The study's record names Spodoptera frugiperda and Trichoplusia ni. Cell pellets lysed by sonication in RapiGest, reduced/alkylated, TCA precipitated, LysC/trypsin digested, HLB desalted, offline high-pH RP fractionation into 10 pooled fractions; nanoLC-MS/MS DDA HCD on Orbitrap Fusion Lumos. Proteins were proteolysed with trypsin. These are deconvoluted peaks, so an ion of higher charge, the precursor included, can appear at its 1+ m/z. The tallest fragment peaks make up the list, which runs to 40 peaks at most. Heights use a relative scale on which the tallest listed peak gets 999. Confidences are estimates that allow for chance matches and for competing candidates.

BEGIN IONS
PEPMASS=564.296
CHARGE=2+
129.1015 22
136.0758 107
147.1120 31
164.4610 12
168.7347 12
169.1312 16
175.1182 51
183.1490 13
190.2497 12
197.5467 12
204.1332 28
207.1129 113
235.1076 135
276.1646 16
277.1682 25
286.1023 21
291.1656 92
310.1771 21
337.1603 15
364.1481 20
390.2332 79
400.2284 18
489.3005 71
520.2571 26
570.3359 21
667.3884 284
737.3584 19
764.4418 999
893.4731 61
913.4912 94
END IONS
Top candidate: YAEPPLGPQR, confident
Mods: none | Chemical formula: C51H78N14O15 | Bonds covered: 6 of 9 | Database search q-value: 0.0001 | Order not fixed by the main ion series: Y1-A2, L6-G7, P8-Q9
Identified fragments: immonium Y at 136.0758, y_1 at 175.1182, a_2 at 207.1129, b_2 at 235.1076, b_3 at 364.1481, y_3 at 400.2284, y_5 at 570.3359, y_6 at 667.3884, y_7 at 764.4418, y_8 at 893.4731